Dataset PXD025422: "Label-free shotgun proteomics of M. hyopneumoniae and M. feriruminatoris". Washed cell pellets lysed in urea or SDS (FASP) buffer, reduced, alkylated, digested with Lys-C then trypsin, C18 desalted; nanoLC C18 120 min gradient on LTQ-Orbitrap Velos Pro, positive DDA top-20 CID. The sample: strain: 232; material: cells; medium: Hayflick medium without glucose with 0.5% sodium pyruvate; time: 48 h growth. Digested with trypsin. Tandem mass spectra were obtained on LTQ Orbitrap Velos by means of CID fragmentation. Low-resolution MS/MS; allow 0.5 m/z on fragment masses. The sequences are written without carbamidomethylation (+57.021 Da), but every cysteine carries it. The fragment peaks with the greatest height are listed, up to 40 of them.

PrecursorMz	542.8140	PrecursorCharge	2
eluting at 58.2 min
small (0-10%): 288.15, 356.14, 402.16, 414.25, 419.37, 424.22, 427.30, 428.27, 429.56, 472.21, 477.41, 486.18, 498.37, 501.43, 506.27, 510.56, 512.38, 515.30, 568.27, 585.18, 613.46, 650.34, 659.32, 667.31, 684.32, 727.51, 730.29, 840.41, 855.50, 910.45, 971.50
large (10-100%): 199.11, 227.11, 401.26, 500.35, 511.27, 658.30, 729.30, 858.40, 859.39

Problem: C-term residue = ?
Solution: R (arginine).

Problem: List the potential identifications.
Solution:
1. DNQNLVIIR (90%)

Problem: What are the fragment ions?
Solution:
| m/z | ion |
|---|---|
| 500.35 | y4 |
| 401.26 | y3 |
| 727.51 | y6 |
| 585.18 | b5 |
| 288.15 | y2 |
| 613.46 | y5 |
| 684.32 | b6 |
| 667.31 | b6-NH3 |
| 568.27 | b5-NH3 |
| 855.50 | y7 |
| 472.21 | b4 |
| 910.45 | b8 |
| 501.43 | y4 13C |
| 402.16 | y3 13C |